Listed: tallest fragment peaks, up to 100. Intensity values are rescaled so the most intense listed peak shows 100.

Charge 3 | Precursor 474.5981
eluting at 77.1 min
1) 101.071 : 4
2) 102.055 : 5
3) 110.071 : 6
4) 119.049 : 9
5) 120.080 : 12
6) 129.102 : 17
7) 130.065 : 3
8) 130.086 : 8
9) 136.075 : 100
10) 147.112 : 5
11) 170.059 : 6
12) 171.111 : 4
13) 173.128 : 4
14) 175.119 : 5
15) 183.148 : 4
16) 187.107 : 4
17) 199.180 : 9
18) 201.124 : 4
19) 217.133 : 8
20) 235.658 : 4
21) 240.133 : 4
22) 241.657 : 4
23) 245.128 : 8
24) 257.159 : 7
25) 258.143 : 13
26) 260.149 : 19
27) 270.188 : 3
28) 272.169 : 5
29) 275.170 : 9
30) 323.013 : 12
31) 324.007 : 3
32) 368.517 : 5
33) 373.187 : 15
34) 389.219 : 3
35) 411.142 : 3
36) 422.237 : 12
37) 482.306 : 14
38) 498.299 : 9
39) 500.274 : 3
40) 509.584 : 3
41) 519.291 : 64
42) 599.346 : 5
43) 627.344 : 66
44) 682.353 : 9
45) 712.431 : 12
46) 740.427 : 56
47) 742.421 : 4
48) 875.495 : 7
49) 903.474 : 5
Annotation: y_1 147.112, y_2 275.170, y_3 422.237, y_4 519.291, y_4++ 260.149, y_5 682.353, b_4 498.299, b_5 627.344, b_6 740.427, y_1-H2O 129.102, y_1-NH3 130.086, y_2-H2O 257.159, y_2-NH3 258.143, a_5 599.346, a_6 712.431, PF-CO internal 217.133, PF internal 245.128, PFQ internal 373.187, immonium Q 101.071, immonium E 102.055, immonium F 120.080, immonium Y 136.075
Candidate peptides:
#1 LREVELYPFQK (0.99)
Chemical formula: C67H104N16O18 | Monoisotopic mass: 1420.7715 Da | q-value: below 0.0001 | Observed mass: 1420.772 Da

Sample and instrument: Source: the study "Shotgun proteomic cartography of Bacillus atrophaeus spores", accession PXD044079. The sample material stems from Bacillus atrophaeus ATCC 9372. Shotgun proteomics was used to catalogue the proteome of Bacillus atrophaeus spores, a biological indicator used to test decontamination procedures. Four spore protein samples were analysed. Recorded for this sample: strain: ATCC 9372; material: spores; extract: SDS-PAGE single band, trypsin digest. The protease here was trypsin. Instrument: Q Exactive HF.